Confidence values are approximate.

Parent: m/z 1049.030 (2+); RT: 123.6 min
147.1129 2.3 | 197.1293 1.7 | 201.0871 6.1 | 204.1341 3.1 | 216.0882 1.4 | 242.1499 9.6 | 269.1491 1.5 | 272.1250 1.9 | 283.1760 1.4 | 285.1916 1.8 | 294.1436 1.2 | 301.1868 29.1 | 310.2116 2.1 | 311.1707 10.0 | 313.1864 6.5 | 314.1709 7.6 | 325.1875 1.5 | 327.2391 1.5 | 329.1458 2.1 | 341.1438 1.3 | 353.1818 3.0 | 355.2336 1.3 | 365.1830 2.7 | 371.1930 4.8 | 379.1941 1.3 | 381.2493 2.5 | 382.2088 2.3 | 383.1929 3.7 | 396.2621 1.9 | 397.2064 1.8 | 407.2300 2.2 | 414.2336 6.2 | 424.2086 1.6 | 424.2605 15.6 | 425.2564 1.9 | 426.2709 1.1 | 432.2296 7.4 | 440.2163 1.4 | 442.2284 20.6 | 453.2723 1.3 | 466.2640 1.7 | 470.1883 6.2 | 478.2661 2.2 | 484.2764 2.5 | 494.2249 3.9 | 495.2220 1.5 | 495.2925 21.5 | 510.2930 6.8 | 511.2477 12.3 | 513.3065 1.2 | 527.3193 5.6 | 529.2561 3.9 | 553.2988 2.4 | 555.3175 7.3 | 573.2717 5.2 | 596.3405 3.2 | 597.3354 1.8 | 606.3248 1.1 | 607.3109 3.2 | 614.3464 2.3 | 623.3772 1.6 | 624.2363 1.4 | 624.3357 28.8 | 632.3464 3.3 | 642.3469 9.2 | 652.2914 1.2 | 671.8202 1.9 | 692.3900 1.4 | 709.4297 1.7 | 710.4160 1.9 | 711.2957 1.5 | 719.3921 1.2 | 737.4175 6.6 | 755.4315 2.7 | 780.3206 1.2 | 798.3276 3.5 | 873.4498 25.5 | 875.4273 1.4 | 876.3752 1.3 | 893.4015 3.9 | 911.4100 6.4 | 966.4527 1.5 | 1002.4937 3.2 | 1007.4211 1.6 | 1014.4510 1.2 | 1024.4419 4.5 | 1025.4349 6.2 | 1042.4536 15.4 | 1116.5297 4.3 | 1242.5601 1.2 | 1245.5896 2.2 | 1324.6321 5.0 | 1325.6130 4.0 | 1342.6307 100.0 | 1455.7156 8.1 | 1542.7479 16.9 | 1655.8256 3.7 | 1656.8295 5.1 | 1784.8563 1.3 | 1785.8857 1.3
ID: AGLAEISIPENEPGSSIMPGK
Confidence: very high, 99%
Modified residues: none
Theoretical neutral mass: 2096.0460 Da
Intensity explained: 65%
Cleavages seen: 15 of 20
Residues the ladder does not order: A1-L3, P13-S15, S16-I17
Interpreted peaks: y1 = 147.1129, internal-AE = 201.0871, y2 = 204.1341, b3 = 242.1499, y3-H2O = 283.1760, a4 = 285.1916, y3 = 301.1868, b4 = 313.1864, internal-LAE = 314.1709, internal-PGSS = 329.1458, internal-PEN = 341.1438, internal-GLAE = 371.1930, a5 = 414.2336, y4 = 432.2296, b5 = 442.2284, internal-PENE = 470.1883, a6 = 527.3193, b6 = 555.3175, internal-PGSSIM = 573.2717, a7 = 614.3464, b7-H2O = 624.3357, y6 = 632.3464, b7 = 642.3469, y13^2+ = 671.8202, b8-H2O = 737.4175, b8 = 755.4315, y9 = 873.4498, y10 = 1002.4937, y11 = 1116.5297, y12 = 1245.5896, y13-H2O = 1324.6321, y13-NH3 = 1325.6130, y13 = 1342.6307, y14 = 1455.7156, y15 = 1542.7479, y16 = 1655.8256, y16 M+1 = 1656.8295

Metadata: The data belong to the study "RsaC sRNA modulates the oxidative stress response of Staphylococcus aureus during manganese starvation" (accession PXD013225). Sample organism: Staphylococcus aureus. Cytoplasmic protein extracts from cells grown 6 h, trypsin digestion, label-free spectral count nanoLC-MS/MS (TripleTOF 5600 or Q Exactive), in triplicate. The sample: material: cytoplasmic proteins; method: label-free nanoLC-MS/MS. Protease used: trypsin.